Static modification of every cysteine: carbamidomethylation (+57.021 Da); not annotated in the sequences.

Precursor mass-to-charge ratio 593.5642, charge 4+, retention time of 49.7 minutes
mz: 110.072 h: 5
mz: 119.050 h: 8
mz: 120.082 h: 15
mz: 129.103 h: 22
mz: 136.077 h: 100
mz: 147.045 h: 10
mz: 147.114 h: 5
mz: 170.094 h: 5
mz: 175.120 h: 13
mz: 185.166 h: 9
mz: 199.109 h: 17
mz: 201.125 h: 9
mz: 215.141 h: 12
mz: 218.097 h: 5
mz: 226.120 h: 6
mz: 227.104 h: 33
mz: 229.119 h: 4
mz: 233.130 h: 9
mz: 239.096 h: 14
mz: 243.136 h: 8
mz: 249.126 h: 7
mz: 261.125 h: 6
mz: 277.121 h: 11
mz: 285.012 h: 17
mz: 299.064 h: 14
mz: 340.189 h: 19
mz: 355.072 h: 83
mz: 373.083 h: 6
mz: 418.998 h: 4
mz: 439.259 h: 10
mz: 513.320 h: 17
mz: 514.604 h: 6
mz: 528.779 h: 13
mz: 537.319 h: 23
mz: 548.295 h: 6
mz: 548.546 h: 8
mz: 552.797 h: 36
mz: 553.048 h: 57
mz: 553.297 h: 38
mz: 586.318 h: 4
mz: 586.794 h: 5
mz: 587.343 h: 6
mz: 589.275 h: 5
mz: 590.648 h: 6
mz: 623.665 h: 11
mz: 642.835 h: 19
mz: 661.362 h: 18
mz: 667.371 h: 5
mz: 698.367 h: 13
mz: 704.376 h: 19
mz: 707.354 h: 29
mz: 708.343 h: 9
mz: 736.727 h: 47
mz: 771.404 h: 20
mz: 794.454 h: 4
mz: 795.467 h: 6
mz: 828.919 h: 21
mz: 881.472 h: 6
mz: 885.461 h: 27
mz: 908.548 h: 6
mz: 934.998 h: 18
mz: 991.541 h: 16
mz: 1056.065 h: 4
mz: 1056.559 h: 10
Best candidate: YPELVLDKELDREEEPQLR (0.99)
Chemical formula: C104H167N27O36 | Theoretical neutral mass: 2370.2067 Da | Source protein: Protocadherin beta-16 (PCDHB16, Q9NRJ7) | Protein positions: 191-209 | Measured neutral mass: 2370.228 Da
Ion assignments:
mz: 110.072 h: 5 label: ?
mz: 119.050 h: 8 label: ?
mz: 120.082 h: 15 label: ?
mz: 129.103 h: 22 label: ?
mz: 136.077 h: 100 label: imm(Y)
mz: 147.045 h: 10 label: ?
mz: 147.114 h: 5 label: ?
mz: 170.094 h: 5 label: ?
mz: 175.120 h: 13 label: y1
mz: 185.166 h: 9 label: ?
mz: 199.109 h: 17 label: int PE-CO
mz: 201.125 h: 9 label: int LD-CO
mz: 215.141 h: 12 label: int EL-CO
mz: 218.097 h: 5 label: ?
mz: 226.120 h: 6 label: int PQ
mz: 227.104 h: 33 label: int PE
mz: 229.119 h: 4 label: int LD
mz: 233.130 h: 9 label: a2
mz: 239.096 h: 14 label: ?
mz: 243.136 h: 8 label: int EL
mz: 249.126 h: 7 label: ?
mz: 261.125 h: 6 label: b2
mz: 277.121 h: 11 label: ?
mz: 285.012 h: 17 label: ?
mz: 299.064 h: 14 label: ?
mz: 340.189 h: 19 label: int PEL
mz: 355.072 h: 83 label: ?
mz: 373.083 h: 6 label: ?
mz: 418.998 h: 4 label: ?
mz: 439.259 h: 10 label: int PELV
mz: 513.320 h: 17 label: y4
mz: 514.604 h: 6 label: y12³⁺
mz: 528.779 h: 13 label: y8²⁺
mz: 537.319 h: 23 label: ?
mz: 548.295 h: 6 label: ?
mz: 548.546 h: 8 label: ?
mz: 552.797 h: 36 label: y18⁴⁺
mz: 553.048 h: 57 label: y18⁴⁺ M+1
mz: 553.297 h: 38 label: y18⁴⁺ M+2
mz: 586.318 h: 4 label: ?
mz: 586.794 h: 5 label: ?
mz: 587.343 h: 6 label: ?
mz: 589.275 h: 5 label: ?
mz: 590.648 h: 6 label: y14³⁺
mz: 623.665 h: 11 label: y15³⁺
mz: 642.835 h: 19 label: y10²⁺
mz: 661.362 h: 18 label: y16³⁺
mz: 667.371 h: 5 label: int PELVLD
mz: 698.367 h: 13 label: ?
mz: 704.376 h: 19 label: y17³⁺
mz: 707.354 h: 29 label: y11²⁺
mz: 708.343 h: 9 label: ?
mz: 736.727 h: 47 label: y18³⁺
mz: 771.404 h: 20 label: y6
mz: 794.454 h: 4 label: ?
mz: 795.467 h: 6 label: ?
mz: 828.919 h: 21 label: y13²⁺
mz: 881.472 h: 6 label: ?
mz: 885.461 h: 27 label: y14²⁺
mz: 908.548 h: 6 label: ?
mz: 934.998 h: 18 label: y15²⁺
mz: 991.541 h: 16 label: y16²⁺
mz: 1056.065 h: 4 label: y17²⁺
mz: 1056.559 h: 10 label: y8

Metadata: The sample was sourced from Homo sapiens. Protease: trypsin. Fragmentation | HCD.